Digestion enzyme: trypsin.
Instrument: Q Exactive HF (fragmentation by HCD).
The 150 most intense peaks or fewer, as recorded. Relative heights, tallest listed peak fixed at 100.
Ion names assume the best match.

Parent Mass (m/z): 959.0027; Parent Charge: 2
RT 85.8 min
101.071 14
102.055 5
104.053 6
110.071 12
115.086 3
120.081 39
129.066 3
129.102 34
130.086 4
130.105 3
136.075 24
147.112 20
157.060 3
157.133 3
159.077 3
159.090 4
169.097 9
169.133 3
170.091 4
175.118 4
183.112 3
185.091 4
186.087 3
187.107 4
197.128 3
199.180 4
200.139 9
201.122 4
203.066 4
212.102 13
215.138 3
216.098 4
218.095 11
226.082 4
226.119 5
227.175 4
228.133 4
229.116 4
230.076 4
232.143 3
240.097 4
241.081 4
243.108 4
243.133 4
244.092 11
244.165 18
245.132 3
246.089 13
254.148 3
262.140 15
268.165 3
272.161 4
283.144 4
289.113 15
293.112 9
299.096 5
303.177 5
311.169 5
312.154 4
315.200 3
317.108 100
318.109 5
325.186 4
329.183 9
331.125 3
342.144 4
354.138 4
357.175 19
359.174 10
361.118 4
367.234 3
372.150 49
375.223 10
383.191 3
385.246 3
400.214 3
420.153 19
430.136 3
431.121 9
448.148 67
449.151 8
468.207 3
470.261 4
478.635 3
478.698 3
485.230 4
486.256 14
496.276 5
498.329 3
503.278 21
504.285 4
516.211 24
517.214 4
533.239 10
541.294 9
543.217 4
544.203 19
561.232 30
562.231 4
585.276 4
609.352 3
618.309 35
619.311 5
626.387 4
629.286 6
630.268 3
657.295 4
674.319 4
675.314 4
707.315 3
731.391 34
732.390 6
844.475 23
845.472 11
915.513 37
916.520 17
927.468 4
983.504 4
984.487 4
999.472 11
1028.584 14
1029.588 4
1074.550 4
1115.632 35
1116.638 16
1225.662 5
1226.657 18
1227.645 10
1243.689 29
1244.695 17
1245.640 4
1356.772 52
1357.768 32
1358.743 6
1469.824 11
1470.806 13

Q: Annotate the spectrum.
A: 147.112: y(1) +K; 262.140: y(2) +D; 375.223: y(3) +L; 503.278: y(4) +Q; 618.309: y(5) +D; 731.391: y(6) +L; 844.475: y(7) +L; 915.513: y(8) +A; 1115.632: y(10) +SI; 1243.689: y(11) +Q; 1356.772: y(12) +I; 203.066: b(2) +SD; 317.108: b(3) +N; 448.148: b(4) +M; 561.232: b(5) +I; 674.319: b(6) +I; 129.102: y(1)-H2O; 130.086: y(1)-NH3; 486.256: y(4)-NH3; 1225.662: y(11)-H2O; 1226.657: y(11)-NH3; 299.096: b(3)-H2O; 430.136: b(4)-H2O; 431.121: b(4)-NH3; 543.217: b(5)-H2O; 544.203: b(5)-NH3; 657.295: b(6)-NH3; 984.487: b(9)-H2O; 289.113: a(3); 420.153: a(4); 533.239: a(5); 183.112: int SI-H2O; 199.180: int II-CO; 201.122: int SI; 216.098: int QS; 218.095: int NM-CO; 227.175: int II; 229.116: int LD; 230.076: int DN; 244.092: int DQ; 245.132: int MI; 246.089: int NM; 254.148: int SIA-H2O; 272.161: int SIA; 311.169: int IQS-H2O; 329.183: int IQS; 357.175: int LDQ; 359.174: int NMI; 361.118: int DNM; 385.246: int SIAL; 470.261: int LLDQ; 101.071: immonium Q; 104.053: immonium M; 130.105: y(1)-H2O M+1; 318.109: b(3) M+1; 449.151: b(4) M+1; 504.285: y(4) M+1; 562.231: b(5) M+1; 619.311: y(5) M+1; 732.390: y(6) M+1; 845.472: y(7) M+1; 916.520: y(8) M+1; 1116.638: y(10) M+1; 1244.695: y(11) M+1; 1357.768: y(12) M+1

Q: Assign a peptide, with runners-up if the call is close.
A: {"SDNMIIQSIALLDQLDK": 0.99}